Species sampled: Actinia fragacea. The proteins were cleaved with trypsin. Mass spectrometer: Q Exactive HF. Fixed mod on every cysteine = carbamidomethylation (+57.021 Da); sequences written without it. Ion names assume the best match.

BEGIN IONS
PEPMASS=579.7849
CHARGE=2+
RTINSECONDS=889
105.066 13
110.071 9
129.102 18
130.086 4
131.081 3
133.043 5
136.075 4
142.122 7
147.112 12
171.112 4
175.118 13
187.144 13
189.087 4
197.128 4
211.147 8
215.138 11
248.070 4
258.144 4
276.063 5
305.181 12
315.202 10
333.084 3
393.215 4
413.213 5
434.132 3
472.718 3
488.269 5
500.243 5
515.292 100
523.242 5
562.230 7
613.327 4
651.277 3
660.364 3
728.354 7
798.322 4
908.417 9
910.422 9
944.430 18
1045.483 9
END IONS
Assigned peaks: y1-H2O = 129.102, y8 = 944.430, a2 = 187.144, y1 = 147.112, b2 = 215.138, y9 = 1045.483, immonium H = 110.071, y6 = 728.354, y3 = 413.213, y4 = 500.243, y9^2+ = 523.242, y2-H2O = 258.144, y5 = 613.327, y1-NH3 = 130.086, b2-H2O = 197.128, y8^2+ = 472.718
Proposed peptide: ITSEDLSHEK - 0.99
Calculated monoisotopic mass: 1157.5564 Da; Intensity explained: 35%; Backbone bonds with an ion: 7 of 9; Precursor neutral mass: 1157.555 Da; Residues whose order the peaks leave open: S3-E4, H8-E9